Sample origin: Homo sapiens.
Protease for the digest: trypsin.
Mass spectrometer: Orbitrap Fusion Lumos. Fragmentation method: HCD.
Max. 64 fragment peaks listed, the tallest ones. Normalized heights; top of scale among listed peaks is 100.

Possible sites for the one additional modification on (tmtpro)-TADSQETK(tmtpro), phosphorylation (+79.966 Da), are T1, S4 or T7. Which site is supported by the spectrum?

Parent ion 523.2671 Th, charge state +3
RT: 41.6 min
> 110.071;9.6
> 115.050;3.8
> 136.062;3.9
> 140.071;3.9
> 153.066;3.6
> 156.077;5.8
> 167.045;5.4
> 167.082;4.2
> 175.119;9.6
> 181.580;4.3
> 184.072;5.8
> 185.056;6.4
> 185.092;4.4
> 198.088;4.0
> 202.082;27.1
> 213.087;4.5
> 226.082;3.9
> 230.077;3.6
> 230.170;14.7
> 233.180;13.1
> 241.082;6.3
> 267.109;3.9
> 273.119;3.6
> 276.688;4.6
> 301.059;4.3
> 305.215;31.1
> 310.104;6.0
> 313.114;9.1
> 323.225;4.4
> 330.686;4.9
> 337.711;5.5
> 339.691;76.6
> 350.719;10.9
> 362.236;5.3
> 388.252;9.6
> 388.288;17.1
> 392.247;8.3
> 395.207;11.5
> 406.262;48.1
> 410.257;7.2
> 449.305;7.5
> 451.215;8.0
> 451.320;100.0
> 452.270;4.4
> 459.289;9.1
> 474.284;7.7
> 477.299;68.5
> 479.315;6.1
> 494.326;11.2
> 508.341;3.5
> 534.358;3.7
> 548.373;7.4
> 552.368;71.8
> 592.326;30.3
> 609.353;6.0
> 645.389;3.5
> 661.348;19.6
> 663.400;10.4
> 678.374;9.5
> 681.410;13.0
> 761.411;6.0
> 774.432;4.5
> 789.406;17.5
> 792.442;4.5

Putting the modification on S4 matches b1 at 406.262, b2 at 477.299 and b3 at 592.326; putting it on T1 does not. On the basis of y2++ at 276.688, y2 at 552.368 and y3 at 681.410, the site that fits is S4, not T7. The modification is placed on S4, which gives (tmtpro)-TADS(ph)QETK(tmtpro).

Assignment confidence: 0.99
Peak labels:
- y2++, 276.688
- cleaved tag, 305.215
- b1, 406.262
- a2, 449.305
- y1, 451.320
- b2-H2O, 459.289
- b2, 477.299
- y2-H2O, 534.358
- y2, 552.368
- b3, 592.326
- b4-H3PO4, 661.348
- y3-H2O, 663.400
- y3, 681.410
- b5-H3PO4, 789.406
- y4-NH3, 792.442